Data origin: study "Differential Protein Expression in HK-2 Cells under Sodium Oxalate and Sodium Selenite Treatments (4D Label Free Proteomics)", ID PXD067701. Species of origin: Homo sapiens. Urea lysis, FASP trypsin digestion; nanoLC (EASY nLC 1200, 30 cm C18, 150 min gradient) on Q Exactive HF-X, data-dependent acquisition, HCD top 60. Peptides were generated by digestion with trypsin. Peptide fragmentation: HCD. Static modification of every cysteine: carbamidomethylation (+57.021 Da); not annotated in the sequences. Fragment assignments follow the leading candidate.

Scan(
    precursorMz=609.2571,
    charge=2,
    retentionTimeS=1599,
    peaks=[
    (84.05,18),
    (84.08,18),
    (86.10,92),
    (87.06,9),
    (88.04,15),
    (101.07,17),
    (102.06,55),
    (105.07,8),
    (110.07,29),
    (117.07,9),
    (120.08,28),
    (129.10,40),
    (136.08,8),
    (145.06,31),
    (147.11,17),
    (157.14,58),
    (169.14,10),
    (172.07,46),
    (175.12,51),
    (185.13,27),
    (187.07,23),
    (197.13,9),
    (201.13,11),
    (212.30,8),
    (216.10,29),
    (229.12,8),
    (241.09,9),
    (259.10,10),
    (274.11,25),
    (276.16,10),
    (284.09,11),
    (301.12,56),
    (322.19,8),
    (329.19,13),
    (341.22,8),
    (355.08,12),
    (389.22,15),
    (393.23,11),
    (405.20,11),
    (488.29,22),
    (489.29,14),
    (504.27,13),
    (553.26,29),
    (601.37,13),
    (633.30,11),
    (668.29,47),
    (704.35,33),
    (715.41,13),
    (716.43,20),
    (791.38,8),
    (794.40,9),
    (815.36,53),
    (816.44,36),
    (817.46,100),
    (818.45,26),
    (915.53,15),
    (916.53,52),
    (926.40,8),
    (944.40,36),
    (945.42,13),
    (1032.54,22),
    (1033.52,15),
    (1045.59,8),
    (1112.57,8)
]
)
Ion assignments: 84.05 = immonium E-H2O, 88.04 = immonium D, 102.06 = immonium E, 117.07 = a2, 120.08 = immonium F, 145.06 = b2, 175.12 = y1, 274.11 = b3, 322.19 = y2, 393.23 = y3, 553.26 = y4, 668.29 = y5, 815.36 = y6, 926.40 = y7-H2O, 944.40 = y7
Peptide: SGEEFDCAFR (99%)
Explained intensity: 28% | Backbone bonds with an ion: 8 of 9 | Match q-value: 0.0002 | Protein's organism: Homo sapiens | Stretches of unproven order: S1-G2